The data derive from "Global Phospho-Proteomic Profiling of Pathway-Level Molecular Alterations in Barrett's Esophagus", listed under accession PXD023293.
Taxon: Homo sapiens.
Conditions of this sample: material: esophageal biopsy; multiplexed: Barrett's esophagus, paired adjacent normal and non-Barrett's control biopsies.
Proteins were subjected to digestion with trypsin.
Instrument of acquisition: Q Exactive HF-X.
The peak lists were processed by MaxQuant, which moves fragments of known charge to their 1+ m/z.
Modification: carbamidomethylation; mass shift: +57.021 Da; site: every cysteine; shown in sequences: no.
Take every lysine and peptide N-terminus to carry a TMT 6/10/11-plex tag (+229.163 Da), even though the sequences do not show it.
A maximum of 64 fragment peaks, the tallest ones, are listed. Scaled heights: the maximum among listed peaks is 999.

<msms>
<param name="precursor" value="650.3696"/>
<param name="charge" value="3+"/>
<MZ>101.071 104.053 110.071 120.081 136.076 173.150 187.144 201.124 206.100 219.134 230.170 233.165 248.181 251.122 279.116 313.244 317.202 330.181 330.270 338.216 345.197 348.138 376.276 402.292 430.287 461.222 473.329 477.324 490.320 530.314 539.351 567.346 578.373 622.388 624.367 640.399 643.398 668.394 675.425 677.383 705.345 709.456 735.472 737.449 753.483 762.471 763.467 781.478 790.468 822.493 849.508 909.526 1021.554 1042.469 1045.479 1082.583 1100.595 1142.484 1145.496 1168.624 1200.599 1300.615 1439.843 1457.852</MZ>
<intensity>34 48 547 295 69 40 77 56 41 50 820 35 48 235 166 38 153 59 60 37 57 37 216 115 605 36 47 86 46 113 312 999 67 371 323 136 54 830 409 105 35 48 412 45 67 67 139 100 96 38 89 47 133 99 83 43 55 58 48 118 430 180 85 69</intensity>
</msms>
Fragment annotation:
m/z 110.07: Imm-H
m/z 120.08: Imm-F
m/z 201.12: y2-18
m/z 219.13: y2
m/z 230.17: tag ion
m/z 317.20: b1
m/z 402.29: a2
m/z 430.29: b2
m/z 530.31: int GDK
m/z 539.35: a3
m/z 567.35: b3
m/z 640.40: a4
m/z 643.40: int GDKL
m/z 668.39: b4
m/z 677.38: int FGDK
m/z 753.48: a5
m/z 763.47: b5-18
m/z 781.48: b5
m/z 849.51: y5
m/z 1021.55: y7
m/z 1082.58: b8-18
m/z 1100.60: b8
m/z 1168.62: y8
m/z 1439.84: b9-18
m/z 1457.85: b9
Best candidate: SLHTLFGDKLCTV, very high, 99%
Calculated mass: 1948.0858 Da
Precursor error: +0.6 ppm
Matched intensity: 58%
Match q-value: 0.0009
Species: Homo sapiens
Neutral mass: 1948.087 Da
Specificity: one end was not made by the enzyme
Order not shown by the fragments: G7-D8, L10-C11, T12-V13